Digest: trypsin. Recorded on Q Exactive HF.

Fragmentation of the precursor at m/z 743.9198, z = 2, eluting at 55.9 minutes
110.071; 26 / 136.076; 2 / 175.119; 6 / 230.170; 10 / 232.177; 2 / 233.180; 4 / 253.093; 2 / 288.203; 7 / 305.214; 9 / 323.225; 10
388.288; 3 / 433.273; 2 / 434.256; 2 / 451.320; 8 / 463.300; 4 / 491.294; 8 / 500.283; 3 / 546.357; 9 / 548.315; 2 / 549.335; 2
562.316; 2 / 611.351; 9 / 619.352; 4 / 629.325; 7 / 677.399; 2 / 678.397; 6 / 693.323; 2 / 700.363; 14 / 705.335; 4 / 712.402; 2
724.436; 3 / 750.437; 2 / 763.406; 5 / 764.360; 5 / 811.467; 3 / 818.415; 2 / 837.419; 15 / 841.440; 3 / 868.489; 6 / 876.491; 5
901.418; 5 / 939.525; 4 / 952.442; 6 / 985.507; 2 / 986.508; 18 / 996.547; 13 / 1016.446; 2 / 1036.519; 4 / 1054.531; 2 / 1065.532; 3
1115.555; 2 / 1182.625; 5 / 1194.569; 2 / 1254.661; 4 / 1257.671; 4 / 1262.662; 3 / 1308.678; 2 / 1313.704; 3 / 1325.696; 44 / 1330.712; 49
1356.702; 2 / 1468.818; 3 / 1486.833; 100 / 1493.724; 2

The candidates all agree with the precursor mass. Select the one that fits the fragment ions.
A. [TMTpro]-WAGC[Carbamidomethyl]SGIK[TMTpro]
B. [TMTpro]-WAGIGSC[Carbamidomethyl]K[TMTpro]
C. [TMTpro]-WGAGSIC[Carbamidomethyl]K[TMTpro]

The answer is C. b and y ions with a match: 6 for A, 8 for B and 13 for C.

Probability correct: 99%
Ion assignments:
305.21 → intact tag
451.32 → y1
463.30 → a1
491.29 → b1
548.32 → b2
611.35 → y2
619.35 → b3
724.44 → y3
763.41 → b5
811.47 → y4
868.49 → y5
876.49 → b6
939.53 → y6
996.55 → y7
1036.52 → b7
1486.83 → precursor